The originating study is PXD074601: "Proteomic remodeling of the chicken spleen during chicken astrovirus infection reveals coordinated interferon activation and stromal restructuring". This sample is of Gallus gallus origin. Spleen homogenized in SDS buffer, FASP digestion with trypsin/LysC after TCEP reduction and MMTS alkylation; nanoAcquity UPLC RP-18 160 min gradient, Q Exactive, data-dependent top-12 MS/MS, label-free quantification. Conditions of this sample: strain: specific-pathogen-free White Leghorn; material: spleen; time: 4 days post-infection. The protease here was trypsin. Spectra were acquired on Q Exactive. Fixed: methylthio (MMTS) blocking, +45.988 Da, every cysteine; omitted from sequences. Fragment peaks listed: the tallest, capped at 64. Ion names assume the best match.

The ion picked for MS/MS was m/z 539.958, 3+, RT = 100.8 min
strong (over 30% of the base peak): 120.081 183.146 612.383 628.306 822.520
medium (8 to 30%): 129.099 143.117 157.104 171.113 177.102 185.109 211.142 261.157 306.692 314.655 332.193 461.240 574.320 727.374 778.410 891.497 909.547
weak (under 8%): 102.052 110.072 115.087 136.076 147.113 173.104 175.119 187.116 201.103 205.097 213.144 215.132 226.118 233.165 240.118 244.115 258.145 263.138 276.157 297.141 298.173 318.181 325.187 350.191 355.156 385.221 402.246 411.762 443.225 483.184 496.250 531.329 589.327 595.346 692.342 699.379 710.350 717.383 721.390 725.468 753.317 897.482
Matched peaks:
ion	m/z
y1 +K	147.11
y2 +N	261.16
y3 +A	332.19
y4 +E	461.24
y5 +L	574.32
y6 +F	721.39
y7 +G	778.41
y8 +L	891.50
b3 +KQQ	385.22
b5 +QD	628.31
b5++	314.66
b6 +V	727.37
b8 +LG	897.48
y4-H2O	443.23
b2-H2O++	120.08
b4-NH3	496.25
b6-NH3	710.35
a6	699.38
int. LGF	318.18
Top candidate: KQQQDVLGFLEANK (confidence 0.99)
Modifications: none; Monoisotopic mass: 1616.8522 Da; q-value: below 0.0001
Apparently also in the isolation window: VASPLPAVLGR (2+, m/z 540.33): b2 171.11, y1 175.12, b3 258.15, y6 612.38, y7 725.47, y8 822.52, y9 909.55